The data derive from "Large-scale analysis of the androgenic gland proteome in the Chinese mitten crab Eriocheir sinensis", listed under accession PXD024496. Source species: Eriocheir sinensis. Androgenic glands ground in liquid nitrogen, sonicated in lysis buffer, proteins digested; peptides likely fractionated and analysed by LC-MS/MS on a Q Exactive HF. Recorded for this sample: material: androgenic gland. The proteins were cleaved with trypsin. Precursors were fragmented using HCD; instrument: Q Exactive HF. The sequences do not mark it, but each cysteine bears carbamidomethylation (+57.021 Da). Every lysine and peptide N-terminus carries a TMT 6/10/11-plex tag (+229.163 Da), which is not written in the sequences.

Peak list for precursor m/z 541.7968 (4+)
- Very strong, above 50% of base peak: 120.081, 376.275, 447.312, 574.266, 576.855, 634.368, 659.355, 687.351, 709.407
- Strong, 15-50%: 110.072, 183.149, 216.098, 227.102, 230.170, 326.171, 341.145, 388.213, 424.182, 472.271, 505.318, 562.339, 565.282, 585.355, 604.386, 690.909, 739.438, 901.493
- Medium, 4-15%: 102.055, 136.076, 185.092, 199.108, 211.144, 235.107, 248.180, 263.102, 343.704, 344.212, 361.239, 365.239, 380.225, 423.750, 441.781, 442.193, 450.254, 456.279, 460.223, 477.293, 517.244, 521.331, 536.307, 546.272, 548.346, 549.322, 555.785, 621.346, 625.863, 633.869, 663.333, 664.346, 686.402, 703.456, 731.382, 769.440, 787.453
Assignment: NQLTTNPENTIFDAK
Confidence: 0.99
Elemental formula: C89[13C]8H156N22[15N]2O31
Precursor mass error: +0.2 ppm
Intensity explained: 38%
Backbone bonds with an ion: 10 of 14
Measured neutral mass: 2163.158 Da
Peak labels:
Imm-F: 120.081
y1: 376.275
y2: 447.312
y4: 709.407
b2: 472.271
y3: 562.339
tag ion: 230.170
b6: 901.493
b3: 585.355
internal-NPE: 341.145
b4: 686.402
internal-TNPE: 442.193
b1: 344.212
b5-H2O: 769.440
Imm-E: 102.055
b5: 787.453